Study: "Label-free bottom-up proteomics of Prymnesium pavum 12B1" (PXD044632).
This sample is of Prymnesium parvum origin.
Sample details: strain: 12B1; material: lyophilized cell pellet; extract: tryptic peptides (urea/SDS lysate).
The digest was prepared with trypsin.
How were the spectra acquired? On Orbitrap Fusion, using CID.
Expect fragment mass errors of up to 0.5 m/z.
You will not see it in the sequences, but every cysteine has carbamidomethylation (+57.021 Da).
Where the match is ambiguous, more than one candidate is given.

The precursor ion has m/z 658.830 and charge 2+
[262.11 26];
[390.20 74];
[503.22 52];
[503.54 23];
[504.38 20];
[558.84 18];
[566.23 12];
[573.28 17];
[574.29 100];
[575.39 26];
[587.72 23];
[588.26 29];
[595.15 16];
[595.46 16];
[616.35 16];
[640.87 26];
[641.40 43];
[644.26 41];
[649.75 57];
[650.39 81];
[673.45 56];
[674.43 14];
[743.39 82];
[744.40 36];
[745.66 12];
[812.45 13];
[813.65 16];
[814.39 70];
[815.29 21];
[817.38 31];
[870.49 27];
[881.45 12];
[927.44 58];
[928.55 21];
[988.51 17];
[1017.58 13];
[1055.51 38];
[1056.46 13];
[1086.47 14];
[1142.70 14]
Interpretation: AAWDEAVALQSR - near certain
Calculated monoisotopic mass: 1315.6521 Da
Share of listed intensity explained: 66%
Measured neutral mass: 1315.645 Da
Fragment assignments: y2 262.11; y3 390.20; y4 503.22; b5 573.28; y5 574.29; y5 isotope 575.39; y10(2+) 588.26; b6 644.26; parent-H2O(2+) 649.75; y6 673.45; y6 isotope 674.43; b7 743.39; y7 744.40; b8 814.39; b8 isotope 815.29; b9 927.44; b9 isotope 928.55; y9 988.51; b10 1055.51; b10 isotope 1056.46